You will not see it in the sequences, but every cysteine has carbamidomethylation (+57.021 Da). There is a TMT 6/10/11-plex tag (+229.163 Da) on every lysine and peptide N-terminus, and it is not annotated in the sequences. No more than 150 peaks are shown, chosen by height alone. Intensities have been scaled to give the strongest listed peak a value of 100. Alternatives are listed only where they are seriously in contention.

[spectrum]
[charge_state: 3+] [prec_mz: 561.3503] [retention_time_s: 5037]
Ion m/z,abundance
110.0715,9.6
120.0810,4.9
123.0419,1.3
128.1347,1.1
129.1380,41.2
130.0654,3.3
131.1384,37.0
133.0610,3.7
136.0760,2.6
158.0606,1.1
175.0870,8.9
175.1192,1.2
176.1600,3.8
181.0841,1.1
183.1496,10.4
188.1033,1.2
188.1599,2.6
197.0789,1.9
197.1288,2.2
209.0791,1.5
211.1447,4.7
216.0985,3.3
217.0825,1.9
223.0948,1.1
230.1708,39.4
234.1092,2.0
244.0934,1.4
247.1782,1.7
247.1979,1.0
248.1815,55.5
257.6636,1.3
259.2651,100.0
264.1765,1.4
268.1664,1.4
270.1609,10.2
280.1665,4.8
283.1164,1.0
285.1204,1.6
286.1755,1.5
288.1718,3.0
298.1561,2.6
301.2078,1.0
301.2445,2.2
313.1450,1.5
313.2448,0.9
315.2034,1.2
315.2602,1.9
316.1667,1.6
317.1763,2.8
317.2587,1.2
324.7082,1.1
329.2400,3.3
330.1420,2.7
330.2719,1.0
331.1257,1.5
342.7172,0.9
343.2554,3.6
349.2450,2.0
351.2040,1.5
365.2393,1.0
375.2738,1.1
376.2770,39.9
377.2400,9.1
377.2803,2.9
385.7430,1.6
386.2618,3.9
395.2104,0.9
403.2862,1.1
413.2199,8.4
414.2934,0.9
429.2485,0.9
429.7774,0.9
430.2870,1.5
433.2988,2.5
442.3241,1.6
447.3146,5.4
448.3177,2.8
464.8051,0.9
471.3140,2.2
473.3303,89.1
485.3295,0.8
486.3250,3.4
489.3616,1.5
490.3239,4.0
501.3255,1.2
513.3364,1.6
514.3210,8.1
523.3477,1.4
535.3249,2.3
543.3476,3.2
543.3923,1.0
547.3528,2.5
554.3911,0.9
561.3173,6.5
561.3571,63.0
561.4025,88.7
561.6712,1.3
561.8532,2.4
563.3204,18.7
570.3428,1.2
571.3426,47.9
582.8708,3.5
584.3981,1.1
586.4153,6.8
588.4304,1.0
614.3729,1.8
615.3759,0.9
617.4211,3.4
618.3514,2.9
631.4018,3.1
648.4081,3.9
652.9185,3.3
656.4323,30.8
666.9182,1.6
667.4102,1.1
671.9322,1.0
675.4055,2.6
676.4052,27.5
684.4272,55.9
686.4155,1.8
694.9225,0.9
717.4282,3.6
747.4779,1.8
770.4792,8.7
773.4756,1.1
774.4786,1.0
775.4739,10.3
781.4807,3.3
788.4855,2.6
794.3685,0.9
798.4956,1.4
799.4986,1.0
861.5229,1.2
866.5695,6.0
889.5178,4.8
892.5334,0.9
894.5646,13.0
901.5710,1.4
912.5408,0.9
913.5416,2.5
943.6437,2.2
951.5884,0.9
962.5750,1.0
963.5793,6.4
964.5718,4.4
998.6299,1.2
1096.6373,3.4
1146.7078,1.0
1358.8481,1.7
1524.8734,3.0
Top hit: VGQGLPLW[Oxidation]LPK
Posterior probability: 90%
Molecular formula: C75[13C]8H134N16[15N]2O18; Precursor mass error: -2.5 ppm; Matched intensity: 48%; Precursor neutral mass: 1681.029 Da; Order taken from the database: none
Annotation: 376.2770: y1, 473.3303: y2, 586.4153: y3, 788.4855: y4, 901.5710: y5, 998.6299: y6, 329.2400: b1, 386.2618: b2, 514.3210: b3, 571.3426: b4, 684.4272: b5, 781.4807: b6, 894.5646: b7, 1096.6373: b8, 770.4792: y4-H2O, 301.2445: a1, 486.3250: a3, 543.3476: a4, 656.4323: a5, 866.5695: a7, 561.3571: parent+++, 268.1664: internal GLP, 413.2199: internal PLW[Oxidation], 429.2485: internal LW[Oxidation]L, 230.1708: cleaved tag, 128.1347: reporter ion, 129.1380: reporter ion, 131.1384: reporter ion, 377.2803: y1 13C

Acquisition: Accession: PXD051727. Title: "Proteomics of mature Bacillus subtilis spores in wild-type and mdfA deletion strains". Organism: Bacillus subtilis PY79. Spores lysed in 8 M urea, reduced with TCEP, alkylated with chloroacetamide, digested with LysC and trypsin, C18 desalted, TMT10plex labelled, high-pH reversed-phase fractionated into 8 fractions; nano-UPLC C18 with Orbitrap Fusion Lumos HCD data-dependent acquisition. Sample conditions: strain: PY79; material: mature spores; extract: high pH reversed-phase peptide fraction; fraction: 8. The digest was prepared with trypsin.